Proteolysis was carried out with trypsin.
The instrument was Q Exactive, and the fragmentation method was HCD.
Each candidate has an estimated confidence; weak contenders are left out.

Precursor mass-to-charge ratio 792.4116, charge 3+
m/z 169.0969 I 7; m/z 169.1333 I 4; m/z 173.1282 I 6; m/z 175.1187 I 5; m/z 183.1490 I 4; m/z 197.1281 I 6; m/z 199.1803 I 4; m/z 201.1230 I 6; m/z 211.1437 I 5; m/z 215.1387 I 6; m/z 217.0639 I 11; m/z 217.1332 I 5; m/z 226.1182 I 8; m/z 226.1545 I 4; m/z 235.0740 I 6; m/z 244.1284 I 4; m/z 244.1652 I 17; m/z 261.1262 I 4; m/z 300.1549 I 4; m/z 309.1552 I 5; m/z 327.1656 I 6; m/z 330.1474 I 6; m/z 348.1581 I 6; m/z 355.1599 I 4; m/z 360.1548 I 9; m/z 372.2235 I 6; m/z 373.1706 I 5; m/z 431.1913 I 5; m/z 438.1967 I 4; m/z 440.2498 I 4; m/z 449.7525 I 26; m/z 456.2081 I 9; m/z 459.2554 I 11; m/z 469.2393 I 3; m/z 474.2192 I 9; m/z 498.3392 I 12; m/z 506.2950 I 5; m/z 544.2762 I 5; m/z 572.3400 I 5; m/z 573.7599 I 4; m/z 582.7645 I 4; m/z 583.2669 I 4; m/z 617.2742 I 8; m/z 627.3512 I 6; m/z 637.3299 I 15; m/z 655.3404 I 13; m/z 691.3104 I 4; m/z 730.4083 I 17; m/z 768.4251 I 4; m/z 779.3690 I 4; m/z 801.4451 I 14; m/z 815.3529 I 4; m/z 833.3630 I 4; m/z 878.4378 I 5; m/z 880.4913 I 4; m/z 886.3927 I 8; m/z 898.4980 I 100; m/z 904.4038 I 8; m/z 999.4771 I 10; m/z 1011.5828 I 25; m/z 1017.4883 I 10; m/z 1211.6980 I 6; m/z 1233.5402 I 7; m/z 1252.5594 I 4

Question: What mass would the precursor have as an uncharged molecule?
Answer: Mass (neutral) 2374.213 Da, computed as (m/z − 1.00728) × 3.

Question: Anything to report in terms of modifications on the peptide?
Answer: Yes. The peptide carries the following: oxidation on M10.

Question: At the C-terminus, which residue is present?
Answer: Lysine, i.e. K.

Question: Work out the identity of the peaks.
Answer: 244.1652 = y2; 372.2235 = y4; 459.2554 = y5; 572.3400 = y6; 730.4083 = y8; 801.4451 = y9; 898.4980 = y10; 449.7525 = y10++; 1011.5828 = y11; 506.2950 = y11++; 1211.6980 = y13; 373.1706 = b3; 474.2192 = b4; 833.3630 = b7; 904.4038 = b8; 1017.4883 = b9; 582.7645 = b10++; 226.1545 = y2-H2O; 880.4913 = y10-H2O; 355.1599 = b3-H2O; 456.2081 = b4-H2O; 815.3529 = b7-H2O; 886.3927 = b8-H2O; 999.4771 = b9-H2O; 573.7599 = b10-H2O++; 1233.5402 = b11-H2O; 617.2742 = b11-H2O++; 169.0969 = internal PA; 173.1282 = internal SI-CO; 183.1490 = internal LP-CO; 197.1281 = internal TL-H2O; 201.1230 = internal SI; 211.1437 = internal LP; 215.1387 = internal TL; 217.0639 = internal M(+15.99)S-H2O; 226.1182 = internal PAG; 235.0740 = internal M(+15.99)S; 244.1284 = internal DK; 261.1262 = internal LM(+15.99); 300.1549 = internal DAL; 327.1656 = internal PAGT; 330.1474 = internal LM(+15.99)S-H2O; 348.1581 = internal LM(+15.99)S; 360.1548 = internal PFD; 431.1913 = internal PFDA; 440.2498 = internal PAGTL; 544.2762 = internal PFDAL; 691.3104 = internal PFDALM(+15.99); 583.2669 = b10++ isotope

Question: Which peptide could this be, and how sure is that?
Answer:
* EDKTPFDALM(+15.99)SILPAGTLSGAPK: 99%

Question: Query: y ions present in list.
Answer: y2, y4, y5, y6, y8, y9, y10, y11 and y13.

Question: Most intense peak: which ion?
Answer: m/z 898.4980 is labelled y10, which refers to the last 10 residues (PAGTLSGAPK), charge 1+.

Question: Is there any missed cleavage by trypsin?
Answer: The sequence shows 1: after K3.